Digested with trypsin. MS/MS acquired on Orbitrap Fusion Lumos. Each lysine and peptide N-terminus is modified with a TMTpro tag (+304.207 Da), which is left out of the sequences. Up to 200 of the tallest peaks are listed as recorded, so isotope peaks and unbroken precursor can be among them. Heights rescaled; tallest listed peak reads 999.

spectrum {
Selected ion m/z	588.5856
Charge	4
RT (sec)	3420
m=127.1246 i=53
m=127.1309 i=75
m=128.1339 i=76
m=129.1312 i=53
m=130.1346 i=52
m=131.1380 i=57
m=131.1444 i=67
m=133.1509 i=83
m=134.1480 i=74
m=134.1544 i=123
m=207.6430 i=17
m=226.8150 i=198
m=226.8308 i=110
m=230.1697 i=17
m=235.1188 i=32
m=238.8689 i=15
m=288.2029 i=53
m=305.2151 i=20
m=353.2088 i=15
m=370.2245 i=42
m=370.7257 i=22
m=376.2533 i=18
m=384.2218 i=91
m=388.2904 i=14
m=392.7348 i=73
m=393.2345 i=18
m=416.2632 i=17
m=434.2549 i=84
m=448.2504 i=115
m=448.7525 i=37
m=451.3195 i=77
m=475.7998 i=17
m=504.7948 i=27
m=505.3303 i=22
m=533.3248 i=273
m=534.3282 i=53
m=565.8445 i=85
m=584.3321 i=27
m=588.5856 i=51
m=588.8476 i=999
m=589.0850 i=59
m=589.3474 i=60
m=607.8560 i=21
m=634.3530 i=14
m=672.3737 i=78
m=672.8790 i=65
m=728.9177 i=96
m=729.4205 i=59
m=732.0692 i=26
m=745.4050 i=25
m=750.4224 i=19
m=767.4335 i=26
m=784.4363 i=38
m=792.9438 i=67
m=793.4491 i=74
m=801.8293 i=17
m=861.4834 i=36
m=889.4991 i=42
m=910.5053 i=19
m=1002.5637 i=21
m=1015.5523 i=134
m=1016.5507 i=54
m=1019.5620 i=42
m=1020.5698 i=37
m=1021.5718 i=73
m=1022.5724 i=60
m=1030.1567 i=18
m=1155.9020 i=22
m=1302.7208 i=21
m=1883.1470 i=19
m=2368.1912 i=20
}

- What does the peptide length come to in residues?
  It has 14 residues.

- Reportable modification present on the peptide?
  None.

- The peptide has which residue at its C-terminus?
  Lysine, i.e. K.

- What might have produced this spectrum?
  * EVPHQIETYETLRK: 99%

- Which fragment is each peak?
  127.12: reporter ion, 127.13: reporter ion, 128.13: reporter ion, 129.13: reporter ion, 130.13: reporter ion, 131.14: reporter ion, 131.14: reporter ion, 133.15: reporter ion, 134.15: reporter ion, 134.15: reporter ion, 235.12: PH internal, 305.22: tag ion, 384.22: b4^2, 434.25: b1, 448.25: b5^2, 448.75: b5^2 isotope, 451.32: y1, 475.80: y5^2, 504.79: b6^2, 505.33: a2, 533.32: b2, 534.33: b2 isotope, 584.33: prec-NH3^4, 588.59: prec^4, 607.86: y7^2, 672.37: y8^2, 672.88: y8^2 isotope, 728.92: y9^2, 729.42: y9^2 isotope, 767.43: b4, 784.44: y10-NH3^2, 792.94: y10^2, 793.45: y10^2 isotope, 861.48: y11^2

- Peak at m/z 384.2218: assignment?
  m/z 384.2218: b4^2, the first 4 residues (EVPH), charge 2+.

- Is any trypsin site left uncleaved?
  Cleavage did not occur after R13; the total is 1.

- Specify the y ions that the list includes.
  y1, y5, y7, y8, y9, y10 and y11.